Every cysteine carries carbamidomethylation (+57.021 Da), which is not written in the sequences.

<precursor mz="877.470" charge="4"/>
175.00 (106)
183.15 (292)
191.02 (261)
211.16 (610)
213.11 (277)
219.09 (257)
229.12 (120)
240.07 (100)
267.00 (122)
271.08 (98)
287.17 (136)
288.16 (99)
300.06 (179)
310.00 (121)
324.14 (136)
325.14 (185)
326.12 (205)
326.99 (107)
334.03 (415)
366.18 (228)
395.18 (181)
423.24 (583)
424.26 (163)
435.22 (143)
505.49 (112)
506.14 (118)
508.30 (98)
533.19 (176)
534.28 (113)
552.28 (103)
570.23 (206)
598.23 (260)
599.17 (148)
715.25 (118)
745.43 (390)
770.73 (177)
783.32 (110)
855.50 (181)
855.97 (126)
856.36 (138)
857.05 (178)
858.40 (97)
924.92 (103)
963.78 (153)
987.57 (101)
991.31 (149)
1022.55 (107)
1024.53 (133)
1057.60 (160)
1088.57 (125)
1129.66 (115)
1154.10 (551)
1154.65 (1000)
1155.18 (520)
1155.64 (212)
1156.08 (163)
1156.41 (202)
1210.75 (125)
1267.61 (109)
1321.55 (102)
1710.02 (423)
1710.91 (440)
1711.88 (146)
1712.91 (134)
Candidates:
1. AFFADLPDPLIPYSLHPELLEAAKIPDKTER (0.90)
Modifications: none; Formula: C164H252N38O47; Calculated mass: 3505.8497 Da; Matched intensity: 29%; Cleavages seen: 12 of 30; Residues the ladder does not order: A1-F2, A4-D5, L6-P9, P12-H16, P17-A22, A23-K24, P26-D27, K28-E30
Marked peaks: y1+ (175.00), a2+ (191.02), b2+ (219.09), y2-NH3+ (287.17), b3+ (366.18), y4+ (533.19), b5+ (552.28), y6+ (745.43), y15++ (855.50), y7+ (858.40), y27+++ or y18++ (1024.53), y9+ (1057.60), y20++ (1154.10), y21++ (1210.75), y22++ (1267.61), y15+ (1710.02), y15+ isotope (1710.91)

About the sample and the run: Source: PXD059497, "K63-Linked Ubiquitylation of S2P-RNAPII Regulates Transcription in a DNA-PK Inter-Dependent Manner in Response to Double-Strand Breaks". Taxonomy: Homo sapiens. Sample details: strain: U2OS; material: cell lysate immunoprecipitate; treatment: neocarzinostatin; time: 30 min; antibody: S2P-RNAPII; extract: immunoprecipitation, on-bead digestion. Cleavage enzyme: trypsin. These are HCD spectra acquired on Orbitrap Fusion Lumos. Fragment masses are of low resolution, good to about 0.5 m/z.